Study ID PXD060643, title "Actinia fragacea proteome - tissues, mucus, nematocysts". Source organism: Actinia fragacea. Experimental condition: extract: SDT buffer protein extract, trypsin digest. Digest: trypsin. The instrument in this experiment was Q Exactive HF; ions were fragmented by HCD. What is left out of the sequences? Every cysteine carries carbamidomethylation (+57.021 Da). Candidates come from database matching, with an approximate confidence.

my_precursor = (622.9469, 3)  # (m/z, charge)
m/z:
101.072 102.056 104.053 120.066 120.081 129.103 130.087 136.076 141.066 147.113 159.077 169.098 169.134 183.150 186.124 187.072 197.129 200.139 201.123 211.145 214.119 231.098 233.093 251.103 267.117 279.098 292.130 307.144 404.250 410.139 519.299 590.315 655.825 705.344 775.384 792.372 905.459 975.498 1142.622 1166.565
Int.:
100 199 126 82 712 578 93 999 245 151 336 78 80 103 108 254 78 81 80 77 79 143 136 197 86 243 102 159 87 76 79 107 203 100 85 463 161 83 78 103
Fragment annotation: immonium Y 136.076 | immonium F 120.081 | y1-H2O 129.103 | y7 792.372 | internal DA-CO 159.077 | internal DA 187.072 | b2 279.098 | immonium E 102.056 | a2 251.103 | y8 905.459 | y1 147.113 | immonium M 104.053 | y5 590.315 | y10 1166.565 | internal YQ 292.130 | y6 705.344 | immonium Q 101.072 | y1-NH3 130.087 | y3 404.250 | internal IS 201.123 | b3 410.139
Top hit: YDMYQNFISDADKEK
Certainty: very strong
Runners-up: none close
Elemental formula: C82H119N19O29S
Intensity explained: 72%
Bonds covered: 9 of 14
Source protein: Heat shock 70 kDa protein 4-like isoform X1 (LOC116299018, A0A6P8I4K5)
Observed mass: 1865.819 Da
Residues whose order the peaks leave open: Y1-D2, Y4-Q5, N6-F7, A11-D12, K13-E14